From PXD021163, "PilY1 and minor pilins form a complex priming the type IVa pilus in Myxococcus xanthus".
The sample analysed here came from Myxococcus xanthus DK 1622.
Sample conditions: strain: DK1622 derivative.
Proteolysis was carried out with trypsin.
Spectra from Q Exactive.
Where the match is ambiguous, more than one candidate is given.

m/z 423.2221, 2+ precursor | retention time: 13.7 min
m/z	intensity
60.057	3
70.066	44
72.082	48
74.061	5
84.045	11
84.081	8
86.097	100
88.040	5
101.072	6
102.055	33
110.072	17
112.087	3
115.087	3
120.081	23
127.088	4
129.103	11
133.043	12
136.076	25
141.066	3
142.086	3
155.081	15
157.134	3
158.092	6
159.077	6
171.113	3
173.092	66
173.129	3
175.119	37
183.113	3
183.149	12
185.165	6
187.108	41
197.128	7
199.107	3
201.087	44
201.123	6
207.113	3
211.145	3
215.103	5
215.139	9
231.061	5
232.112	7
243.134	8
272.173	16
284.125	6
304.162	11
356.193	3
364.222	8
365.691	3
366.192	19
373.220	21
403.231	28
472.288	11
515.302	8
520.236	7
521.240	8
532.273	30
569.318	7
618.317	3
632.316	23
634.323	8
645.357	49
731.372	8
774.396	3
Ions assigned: 86.10 imm(L/I), 173.09 a2, 645.36 y5, 72.08 imm(V), 201.09 b2, 175.12 y1, 102.06 imm(E), 532.27 y4, 403.23 y3, 84.05 imm(E-H2O), 304.16 y2, 215.14 EL-CO internal, 243.13 EL internal, 158.09 y1-NH3, 112.09 imm(R-NH3), 774.40 y6
First choice: AELEVER
Posterior probability: 0.99
Elemental formula: C35H60N10O14 | Monoisotopic mass: 844.4290 Da | Error: +0.7 ppm | Bonds covered: 6 of 6 | Taxon: Myxococcus xanthus | Observed mass: 844.430 Da